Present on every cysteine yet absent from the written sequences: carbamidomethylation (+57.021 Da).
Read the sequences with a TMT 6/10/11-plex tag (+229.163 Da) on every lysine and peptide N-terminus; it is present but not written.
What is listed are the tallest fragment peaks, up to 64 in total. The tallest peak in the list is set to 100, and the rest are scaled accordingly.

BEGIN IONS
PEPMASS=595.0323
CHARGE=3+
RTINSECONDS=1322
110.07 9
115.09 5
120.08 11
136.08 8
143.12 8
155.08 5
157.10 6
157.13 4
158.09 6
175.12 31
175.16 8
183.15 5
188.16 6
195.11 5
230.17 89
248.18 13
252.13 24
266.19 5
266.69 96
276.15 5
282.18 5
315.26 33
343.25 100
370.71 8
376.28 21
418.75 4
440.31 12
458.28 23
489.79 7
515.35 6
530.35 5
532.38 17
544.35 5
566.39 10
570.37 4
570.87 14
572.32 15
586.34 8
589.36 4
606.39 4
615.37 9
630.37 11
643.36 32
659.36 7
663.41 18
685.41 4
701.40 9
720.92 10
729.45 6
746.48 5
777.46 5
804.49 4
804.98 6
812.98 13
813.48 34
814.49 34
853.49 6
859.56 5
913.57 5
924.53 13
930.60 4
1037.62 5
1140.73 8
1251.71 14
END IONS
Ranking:
1) LDNAPLAIVDKR (confident)
Mods: only the fixed ones; Error: -1.0 ppm; Bond coverage: 9 of 11; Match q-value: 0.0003; Source protein: Ribose-phosphate pyrophosphokinase (prs, A0A222ERM1); Species: Qipengyuania flava; Precursor neutral mass: 1782.075 Da
Fragment assignments: 175.12 = y1; 532.38 = y2; 266.69 = y2(2+); 746.48 = y4; 859.56 = y5; 930.60 = y6; 1140.73 = y8; 570.87 = y8(2+); 606.39 = y9(2+); 663.41 = y10(2+); 720.92 = y11(2+); 343.25 = b1; 458.28 = b2; 572.32 = b3; 643.36 = b4; 853.49 = b6; 924.53 = b7; 1037.62 = b8; 1251.71 = b10; 804.98 = b11(2+); 158.09 = y1-NH3; 515.35 = y2-NH3; 630.37 = y3-NH3; 729.45 = y4-NH3; 913.57 = y6-NH3; 315.26 = a1; 615.37 = a4; 589.36 = precursor-NH3(3+); 282.18 = internal APL; 230.17 = whole tag

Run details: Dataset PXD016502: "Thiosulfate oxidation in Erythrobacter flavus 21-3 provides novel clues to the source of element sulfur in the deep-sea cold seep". Sample from Qipengyuania flava. Sample conditions: strain: 21-3; genome: CP032228; material: cells; genotype: wild type; medium: 2216E marine broth in artificial seawater. Proteins were subjected to digestion with trypsin. Note that the data were acquired on Q Exactive Plus with HCD fragmentation.